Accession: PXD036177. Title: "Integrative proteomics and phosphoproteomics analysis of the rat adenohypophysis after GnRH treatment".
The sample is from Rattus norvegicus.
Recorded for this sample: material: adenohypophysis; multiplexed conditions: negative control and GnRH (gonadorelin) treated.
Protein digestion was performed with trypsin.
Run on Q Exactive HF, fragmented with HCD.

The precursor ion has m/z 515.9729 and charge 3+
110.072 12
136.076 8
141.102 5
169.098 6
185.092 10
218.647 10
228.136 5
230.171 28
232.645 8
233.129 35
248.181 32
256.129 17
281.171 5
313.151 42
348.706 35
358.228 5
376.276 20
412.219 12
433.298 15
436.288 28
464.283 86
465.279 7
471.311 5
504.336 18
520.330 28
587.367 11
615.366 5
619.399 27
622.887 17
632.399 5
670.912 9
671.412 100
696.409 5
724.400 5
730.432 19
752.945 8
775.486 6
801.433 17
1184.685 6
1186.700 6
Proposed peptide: (tmt)-QLQSDLQQK(tmt) (90%)
Molecular formula: C61[13C]8H118N16[15N]2O21
Error: +2.6 ppm
Explained intensity: 14%
Organism: Rattus norvegicus
Annotated peaks: 230.171 whole tag | 358.228 b1 | 376.276 y1 | 471.311 b2 | 504.336 y2 | 615.366 y3-NH3 | 632.399 y3 | 801.433 b5